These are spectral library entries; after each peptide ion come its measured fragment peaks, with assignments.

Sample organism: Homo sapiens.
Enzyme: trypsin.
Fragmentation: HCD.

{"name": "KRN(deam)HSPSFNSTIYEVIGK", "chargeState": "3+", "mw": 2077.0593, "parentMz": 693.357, "data": [[129.102,5004,"y1-18"],[147.112,2301,"y1"],[169.133,3737],[175.118,2400],[186.123,8886,"y2-18"],[204.134,8886,"y2"],[214.117,3657],[217.136,3195],[245.131,2636],[246.090,2170],[304.160,6342],[317.217,5683,"y3"],[327.201,3359],[345.158,2524],[359.173,5805],[392.178,2849,"internal YEV"],[400.229,2805,"b3"],[416.286,2734,"y4"],[430.249,2790],[458.245,2507],[537.289,2071,"b4"],[606.308,4028,"b5-18"],[620.794,2322],[624.319,2196,"b5"],[629.320,6386],[708.391,5082,"y6"],[784.481,2269],[815.383,9999],[821.471,3366,"y7"],[822.888,2322,"b14-18^2"],[823.387,2597,"b14-17^2"],[831.894,2551,"b14^2"],[832.400,2861,"b14^2 M+1"],[881.427,2459,"b15^2"],[922.522,2856,"y8"],[928.468,8920],[998.545,2247],[1009.564,3110],[1059.622,2087],[1123.607,2251]]}
Posterior probability: 99%

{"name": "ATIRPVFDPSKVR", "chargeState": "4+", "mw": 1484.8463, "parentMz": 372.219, "data": [[100.076,2074],[110.060,858],[120.081,5371,"immonium F"],[127.087,593],[129.102,2058],[145.097,1661,"a2"],[147.113,695],[157.097,741,"internal PS-28"],[169.133,1368,"internal PV-28"],[173.092,945,"b2"],[175.119,2107,"y1"],[185.090,464,"internal PS"],[187.144,1490],[197.128,1249,"internal PV"],[253.165,1170],[263.103,693,"internal FD"],[270.191,1111,"internal IR"],[274.186,1207,"y2"],[284.681,504,"y5-18^2"],[293.686,9999,"y5^2"],[356.069,605],[402.281,2331,"y3"],[438.594,886,"y11^3"],[459.224,933,"internal PVFD"],[466.315,1121,"internal IRPV"],[471.306,527,"y4-18"],[472.278,710,"y12^3"],[489.313,6816,"y4"],[499.299,623],[539.364,575],[567.361,1288],[569.342,486,"y5-17"],[577.346,535],[586.366,6396,"y5"],[613.376,502],[615.323,1782],[701.394,718,"y6"],[728.407,3593],[829.455,3452],[839.441,998]]}
Posterior probability: 99%